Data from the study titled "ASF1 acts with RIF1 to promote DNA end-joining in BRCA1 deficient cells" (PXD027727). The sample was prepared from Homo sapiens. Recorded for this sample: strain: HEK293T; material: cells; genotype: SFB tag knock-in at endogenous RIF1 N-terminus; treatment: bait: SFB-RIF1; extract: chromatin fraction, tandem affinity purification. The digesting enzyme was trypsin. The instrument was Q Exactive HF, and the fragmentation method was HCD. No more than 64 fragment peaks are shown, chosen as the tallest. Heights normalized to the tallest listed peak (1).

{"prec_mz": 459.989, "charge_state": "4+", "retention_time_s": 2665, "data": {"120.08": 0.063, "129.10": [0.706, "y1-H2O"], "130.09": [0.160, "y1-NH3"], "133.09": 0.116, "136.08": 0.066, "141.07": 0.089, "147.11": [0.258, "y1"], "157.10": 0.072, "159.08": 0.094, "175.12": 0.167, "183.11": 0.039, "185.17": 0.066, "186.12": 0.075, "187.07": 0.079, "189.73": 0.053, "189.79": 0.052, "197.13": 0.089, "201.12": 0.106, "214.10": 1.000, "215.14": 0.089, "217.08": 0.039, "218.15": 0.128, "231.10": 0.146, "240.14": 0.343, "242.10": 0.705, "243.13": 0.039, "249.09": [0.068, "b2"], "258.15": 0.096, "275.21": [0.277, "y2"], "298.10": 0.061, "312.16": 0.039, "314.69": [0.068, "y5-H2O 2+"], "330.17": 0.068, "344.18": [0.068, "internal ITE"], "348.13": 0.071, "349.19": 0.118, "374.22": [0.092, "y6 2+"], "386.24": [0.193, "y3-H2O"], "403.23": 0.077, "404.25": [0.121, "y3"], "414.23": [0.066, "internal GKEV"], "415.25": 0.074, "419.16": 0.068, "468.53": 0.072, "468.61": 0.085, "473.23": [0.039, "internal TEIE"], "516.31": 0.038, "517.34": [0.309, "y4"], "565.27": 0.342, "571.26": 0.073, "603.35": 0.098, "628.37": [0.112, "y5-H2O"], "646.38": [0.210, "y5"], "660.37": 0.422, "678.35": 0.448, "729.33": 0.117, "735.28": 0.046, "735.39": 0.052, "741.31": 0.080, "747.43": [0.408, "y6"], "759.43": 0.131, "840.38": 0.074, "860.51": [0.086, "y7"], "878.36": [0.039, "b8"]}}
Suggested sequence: M(ox)TGEEGKEVITEIEKK (0.99)
Bond coverage: 9 of 15
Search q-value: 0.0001
Protein match: Telomere-associated protein RIF1 (RIF1, Q5UIP0)
Position in protein: 37-52